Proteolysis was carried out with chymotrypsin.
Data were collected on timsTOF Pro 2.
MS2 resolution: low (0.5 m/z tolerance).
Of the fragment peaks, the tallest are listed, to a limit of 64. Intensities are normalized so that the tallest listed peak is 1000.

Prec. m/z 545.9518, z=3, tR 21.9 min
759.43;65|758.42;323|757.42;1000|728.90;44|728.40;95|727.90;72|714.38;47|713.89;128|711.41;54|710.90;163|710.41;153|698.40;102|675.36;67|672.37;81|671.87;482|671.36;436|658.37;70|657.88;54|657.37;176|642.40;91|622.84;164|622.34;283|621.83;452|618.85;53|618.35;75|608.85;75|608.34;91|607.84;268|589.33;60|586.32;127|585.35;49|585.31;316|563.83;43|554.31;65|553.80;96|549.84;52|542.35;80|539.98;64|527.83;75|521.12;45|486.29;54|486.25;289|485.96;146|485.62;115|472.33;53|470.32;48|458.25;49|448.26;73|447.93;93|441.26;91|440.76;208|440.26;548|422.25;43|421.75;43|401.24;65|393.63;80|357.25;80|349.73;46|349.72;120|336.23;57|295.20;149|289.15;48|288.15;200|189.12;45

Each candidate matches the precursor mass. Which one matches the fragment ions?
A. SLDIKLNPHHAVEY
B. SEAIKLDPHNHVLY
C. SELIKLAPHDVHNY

B, peptide SEAIKLDPHNHVLY. Count of matched b and y ions: 4 for A, 13 for B and 4 for C.

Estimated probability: 99%
Peak identities: a2 = 189.12; b3 = 288.15; y2 = 295.20; b4 = 401.24; y7^2 = 440.26; b13^3 = 485.96; y9^2 = 554.31; y10^2 = 618.35; b11^2 = 621.83; b6 = 642.40; b12^2 = 671.36; y12^2 = 710.41; b13^2 = 727.90; b7 = 757.42; b7 M+1 = 758.42